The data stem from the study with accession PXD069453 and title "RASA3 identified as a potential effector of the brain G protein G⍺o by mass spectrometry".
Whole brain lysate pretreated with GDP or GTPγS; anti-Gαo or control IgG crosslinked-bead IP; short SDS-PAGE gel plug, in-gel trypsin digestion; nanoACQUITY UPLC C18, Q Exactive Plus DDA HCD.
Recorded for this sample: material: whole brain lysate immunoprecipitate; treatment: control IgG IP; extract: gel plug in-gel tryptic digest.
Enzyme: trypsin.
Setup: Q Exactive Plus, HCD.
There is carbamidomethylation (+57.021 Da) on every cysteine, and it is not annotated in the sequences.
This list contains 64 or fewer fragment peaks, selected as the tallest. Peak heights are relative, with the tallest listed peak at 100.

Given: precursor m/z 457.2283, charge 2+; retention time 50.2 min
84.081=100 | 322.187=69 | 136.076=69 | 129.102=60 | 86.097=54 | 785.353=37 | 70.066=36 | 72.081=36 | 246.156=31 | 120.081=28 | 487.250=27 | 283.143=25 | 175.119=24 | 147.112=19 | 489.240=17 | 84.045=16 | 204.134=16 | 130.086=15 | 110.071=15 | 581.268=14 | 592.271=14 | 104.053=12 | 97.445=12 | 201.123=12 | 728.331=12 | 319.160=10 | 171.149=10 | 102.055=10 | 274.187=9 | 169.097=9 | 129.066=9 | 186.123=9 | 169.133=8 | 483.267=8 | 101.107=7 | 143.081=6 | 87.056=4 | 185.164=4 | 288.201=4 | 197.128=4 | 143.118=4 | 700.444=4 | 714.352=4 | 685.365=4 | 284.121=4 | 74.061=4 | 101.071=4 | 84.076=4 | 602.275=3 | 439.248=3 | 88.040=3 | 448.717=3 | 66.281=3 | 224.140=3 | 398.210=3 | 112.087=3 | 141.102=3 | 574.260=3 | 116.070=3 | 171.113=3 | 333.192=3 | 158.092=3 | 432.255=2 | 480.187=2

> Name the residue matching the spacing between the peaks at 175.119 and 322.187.
Observed 147.068, residue mass 147.068, matched to phenylalanine (F).

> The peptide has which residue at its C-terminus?
Arginine, symbol R.

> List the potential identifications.
- KGFGSDFR (confidence 99%)

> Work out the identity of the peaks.
84.081 → imm(K-NH3)
322.187 → y2
785.353 → y7
120.081 → imm(F)
175.119 → y1
581.268 → y5
592.271 → b6
728.331 → y6
169.097 → b2-NH3
186.123 → b2
101.107 → a1
88.040 → imm(D)
448.717 → p-NH3(2+)
112.087 → imm(R-NH3)
574.260 → b6-H2O
333.192 → b3
158.092 → y1-NH3

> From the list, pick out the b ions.
b2, b3 and b6.

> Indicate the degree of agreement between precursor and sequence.
-3.6 ppm, based on a calculated m/z of 457.2300.

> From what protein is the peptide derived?
Beta-hexosaminidase subunit beta (Hexb, P20060), residues 353 to 360.